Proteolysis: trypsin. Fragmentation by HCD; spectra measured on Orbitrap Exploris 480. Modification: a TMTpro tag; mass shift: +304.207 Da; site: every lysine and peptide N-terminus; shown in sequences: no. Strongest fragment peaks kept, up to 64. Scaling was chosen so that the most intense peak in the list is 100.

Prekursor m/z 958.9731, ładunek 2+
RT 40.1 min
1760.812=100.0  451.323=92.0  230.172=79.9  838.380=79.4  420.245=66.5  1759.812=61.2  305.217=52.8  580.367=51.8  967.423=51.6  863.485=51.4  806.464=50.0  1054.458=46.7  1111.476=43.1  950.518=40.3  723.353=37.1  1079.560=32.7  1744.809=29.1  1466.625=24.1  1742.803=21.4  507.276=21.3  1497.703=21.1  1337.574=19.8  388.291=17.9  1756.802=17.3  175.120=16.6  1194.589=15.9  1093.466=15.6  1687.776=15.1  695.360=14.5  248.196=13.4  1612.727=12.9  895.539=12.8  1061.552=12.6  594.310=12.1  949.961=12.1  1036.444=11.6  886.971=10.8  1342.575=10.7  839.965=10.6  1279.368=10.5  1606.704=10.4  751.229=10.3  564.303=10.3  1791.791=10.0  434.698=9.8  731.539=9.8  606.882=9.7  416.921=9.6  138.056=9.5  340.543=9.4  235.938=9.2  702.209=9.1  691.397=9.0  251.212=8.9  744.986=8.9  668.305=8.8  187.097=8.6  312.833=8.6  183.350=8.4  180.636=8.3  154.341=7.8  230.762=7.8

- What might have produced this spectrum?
  DSSEDESGPEEK
Probability correct: 99%
Competing matches: -

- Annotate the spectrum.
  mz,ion
305.22,cleaved tag
420.25,b1
451.32,y1
507.28,b2
580.37,y2
594.31,b3
691.40,y3-H2O
695.36,a4
723.35,b4
806.46,y4
838.38,b5
863.49,y5
949.96,precursor-H2O++
950.52,y6
967.42,b6
1036.44,b7-H2O
1054.46,b7
1061.55,y7-H2O
1079.56,y7
1093.47,b8-H2O
1111.48,b8
1194.59,y8
1337.57,b10
1466.63,b11
1497.70,y11

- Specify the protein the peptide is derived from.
  ADP-ribose glycohydrolase MACROD2 (Macrod2, Q3UYG8), residues 282 to 293.

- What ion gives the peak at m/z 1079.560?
  That's y7 at m/z 1079.560, in other words the last 7 residues (ESGPEEK), charge 1+.

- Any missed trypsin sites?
  Missed cleavages: none.

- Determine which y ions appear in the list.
  y1, y2, y4, y5, y6, y7, y8 and y11.